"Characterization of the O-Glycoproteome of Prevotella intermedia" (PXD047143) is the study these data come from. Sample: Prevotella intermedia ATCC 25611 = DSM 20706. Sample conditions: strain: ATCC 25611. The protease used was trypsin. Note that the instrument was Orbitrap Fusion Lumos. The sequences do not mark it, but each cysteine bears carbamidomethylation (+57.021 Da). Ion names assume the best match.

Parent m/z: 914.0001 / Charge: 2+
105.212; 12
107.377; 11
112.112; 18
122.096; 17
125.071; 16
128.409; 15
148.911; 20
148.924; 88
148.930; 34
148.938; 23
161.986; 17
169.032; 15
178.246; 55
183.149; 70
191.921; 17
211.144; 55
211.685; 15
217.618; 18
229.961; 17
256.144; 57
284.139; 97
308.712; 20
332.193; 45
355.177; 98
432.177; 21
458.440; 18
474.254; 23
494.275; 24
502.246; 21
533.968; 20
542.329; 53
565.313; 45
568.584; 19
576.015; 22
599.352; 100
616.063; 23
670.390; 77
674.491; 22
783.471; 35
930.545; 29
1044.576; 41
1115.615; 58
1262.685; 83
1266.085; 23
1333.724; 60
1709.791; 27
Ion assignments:
y3: 332.193
y5: 542.329
y6: 599.352
y7: 670.390
y8: 783.471
y9: 930.545
y10: 1044.576
y11: 1115.615
y12: 1262.685
y13: 1333.724
b2: 211.144
b4: 494.275
b5: 565.313
a2: 183.149
int PW-28: 256.144
int PW: 284.139
int PWA: 355.177
int PWAF: 502.246
Putative peptide: [+26.0157]-ALPWAFANFIAGPIGQK (strong, 85%)
Modified residues: an acetaldehyde adduct on the N-terminus; Error: -1.2 ppm; Matched intensity: 62%; Observed mass: 1825.986 Da; Residues the ladder does not order: A1-L2, P3-W4, P13-I14, G15-K17